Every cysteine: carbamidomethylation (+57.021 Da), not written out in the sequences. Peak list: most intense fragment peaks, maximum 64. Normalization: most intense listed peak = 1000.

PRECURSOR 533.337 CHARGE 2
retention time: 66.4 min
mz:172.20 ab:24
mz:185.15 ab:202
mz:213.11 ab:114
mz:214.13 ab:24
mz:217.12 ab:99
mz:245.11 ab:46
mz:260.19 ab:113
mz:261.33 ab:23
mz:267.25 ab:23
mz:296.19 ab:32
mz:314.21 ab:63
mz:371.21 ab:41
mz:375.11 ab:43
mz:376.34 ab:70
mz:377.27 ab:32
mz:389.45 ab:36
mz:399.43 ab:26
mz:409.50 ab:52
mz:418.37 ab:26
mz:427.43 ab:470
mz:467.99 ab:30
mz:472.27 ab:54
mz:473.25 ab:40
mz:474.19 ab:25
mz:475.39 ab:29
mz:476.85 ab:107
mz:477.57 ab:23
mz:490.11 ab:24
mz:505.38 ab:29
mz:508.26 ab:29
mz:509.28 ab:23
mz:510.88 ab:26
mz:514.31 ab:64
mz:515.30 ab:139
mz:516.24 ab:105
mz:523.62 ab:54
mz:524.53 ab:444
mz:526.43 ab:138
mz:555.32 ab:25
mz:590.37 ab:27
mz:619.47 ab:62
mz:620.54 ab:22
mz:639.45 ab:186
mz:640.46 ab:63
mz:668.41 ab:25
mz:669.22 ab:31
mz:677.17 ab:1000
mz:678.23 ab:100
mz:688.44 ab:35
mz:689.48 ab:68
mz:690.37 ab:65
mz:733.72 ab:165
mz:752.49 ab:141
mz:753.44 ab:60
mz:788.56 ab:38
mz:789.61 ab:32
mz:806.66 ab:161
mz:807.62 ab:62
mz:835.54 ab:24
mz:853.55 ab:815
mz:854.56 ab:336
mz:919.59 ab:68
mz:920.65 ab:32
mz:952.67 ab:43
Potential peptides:
* IVTLIHELK [secure, 99%]
Calculated mass: 1064.6594 Da | Explained intensity: 57% | Bonds covered: 7 of 8 | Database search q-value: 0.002 | From protein: acetyl-CoA C-acetyltransferase (HNR31_001210, A0A7V9Z5R7) | Protein positions: 359-367 | Taxon: Thermaerobacillus caldiproteolyticus | Peptide ends: one end was not made by the enzyme | Stretches of unproven order: H6-E7
Ions assigned:
mz:172.20 ab:24 [?]
mz:185.15 ab:202 [a_2+]
mz:213.11 ab:114 [b_2+]
mz:214.13 ab:24 [?]
mz:217.12 ab:99 [?]
mz:245.11 ab:46 [?]
mz:260.19 ab:113 [y_2+]
mz:261.33 ab:23 [?]
mz:267.25 ab:23 [?]
mz:296.19 ab:32 [b_3-H2O+]
mz:314.21 ab:63 [b_3+]
mz:371.21 ab:41 [y_3-H2O+]
mz:375.11 ab:43 [?]
mz:376.34 ab:70 [?]
mz:377.27 ab:32 [?]
mz:389.45 ab:36 [?]
mz:399.43 ab:26 [?]
mz:409.50 ab:52 [?]
mz:418.37 ab:26 [?]
mz:427.43 ab:470 [y_7++ or b_4+]
mz:467.99 ab:30 [?]
mz:472.27 ab:54 [?]
mz:473.25 ab:40 [?]
mz:474.19 ab:25 [?]
mz:475.39 ab:29 [?]
mz:476.85 ab:107 [y_8++]
mz:477.57 ab:23 [?]
mz:490.11 ab:24 [?]
mz:505.38 ab:29 [?]
mz:508.26 ab:29 [y_4-H2O+]
mz:509.28 ab:23 [?]
mz:510.88 ab:26 [?]
mz:514.31 ab:64 [?]
mz:515.30 ab:139 [?]
mz:516.24 ab:105 [?]
mz:523.62 ab:54 [?]
mz:524.53 ab:444 [p-H2O++]
mz:526.43 ab:138 [y_4+]
mz:555.32 ab:25 [?]
mz:590.37 ab:27 [?]
mz:619.47 ab:62 [?]
mz:620.54 ab:22 [?]
mz:639.45 ab:186 [y_5+]
mz:640.46 ab:63 [y_5+ isotope]
mz:668.41 ab:25 [?]
mz:669.22 ab:31 [?]
mz:677.17 ab:1000 [?]
mz:678.23 ab:100 [?]
mz:688.44 ab:35 [?]
mz:689.48 ab:68 [?]
mz:690.37 ab:65 [?]
mz:733.72 ab:165 [?]
mz:752.49 ab:141 [y_6+]
mz:753.44 ab:60 [y_6+ isotope]
mz:788.56 ab:38 [b_7-H2O+]
mz:789.61 ab:32 [?]
mz:806.66 ab:161 [b_7+]
mz:807.62 ab:62 [b_7+ isotope]
mz:835.54 ab:24 [y_7-H2O+]
mz:853.55 ab:815 [y_7+]
mz:854.56 ab:336 [y_7+ isotope]
mz:919.59 ab:68 [b_8+]
mz:920.65 ab:32 [b_8+ isotope]
mz:952.67 ab:43 [y_8+]

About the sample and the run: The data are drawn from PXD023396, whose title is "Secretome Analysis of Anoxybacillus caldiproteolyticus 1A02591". Source species: Thermaerobacillus caldiproteolyticus. Sample conditions: strain: 1A02591; material: culture supernatant (secretome); medium: casein medium (0.3% casein, 0.2% yeast extract, artificial seawater, pH 7.5); time: 12 h growth at 55°C; extract: TCA/acetone precipitated proteins, trypsin digest; genome: JAEILW000000000. Proteins were digested with trypsin. Acquisition: CID on LTQ Orbitrap Elite. Expect fragment mass errors of up to 0.5 m/z.